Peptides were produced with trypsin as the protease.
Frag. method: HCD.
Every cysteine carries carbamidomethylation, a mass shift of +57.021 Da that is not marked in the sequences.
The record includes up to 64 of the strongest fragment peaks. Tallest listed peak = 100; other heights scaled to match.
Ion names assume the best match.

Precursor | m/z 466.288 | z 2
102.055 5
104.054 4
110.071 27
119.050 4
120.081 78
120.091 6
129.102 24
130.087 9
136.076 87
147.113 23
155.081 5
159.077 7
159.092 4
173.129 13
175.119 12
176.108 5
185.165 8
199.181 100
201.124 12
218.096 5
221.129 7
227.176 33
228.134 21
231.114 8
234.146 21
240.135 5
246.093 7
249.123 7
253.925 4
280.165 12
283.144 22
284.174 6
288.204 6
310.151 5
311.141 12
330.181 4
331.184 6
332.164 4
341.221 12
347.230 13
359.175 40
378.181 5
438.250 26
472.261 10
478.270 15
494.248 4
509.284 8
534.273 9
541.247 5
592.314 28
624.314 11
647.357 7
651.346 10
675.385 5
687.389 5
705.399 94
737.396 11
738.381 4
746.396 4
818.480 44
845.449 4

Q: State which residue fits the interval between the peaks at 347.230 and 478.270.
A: The observed gap, 131.040, agrees with the residue mass of methionine (M), 131.040.

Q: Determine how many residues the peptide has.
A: It has 8 residues.

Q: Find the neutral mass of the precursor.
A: In daltons, 930.561, from (m/z − 1.00728) × 2.

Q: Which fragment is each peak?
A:
y1 +K 147.113
y2 +S 234.146
y3 +L 347.230
y4 +M 478.270
y5 +N 592.314
y6 +L 705.399
y7 +L 818.480
b2 +IL 227.176
y1-H2O 129.102
y1-NH3 130.087
y6-H2O 687.389
a2 199.181
MLS internal 332.164
LLN internal 341.221
LNM internal 359.175
LLNM internal 472.261
Imm-M 104.054

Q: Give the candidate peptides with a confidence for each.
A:
1) ILLNMLSK - very high, 99%

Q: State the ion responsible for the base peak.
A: That's a2 at m/z 199.181, in other words the first 2 residues (IL), charge 1+, minus CO.

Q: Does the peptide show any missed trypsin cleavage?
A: Zero missed sites.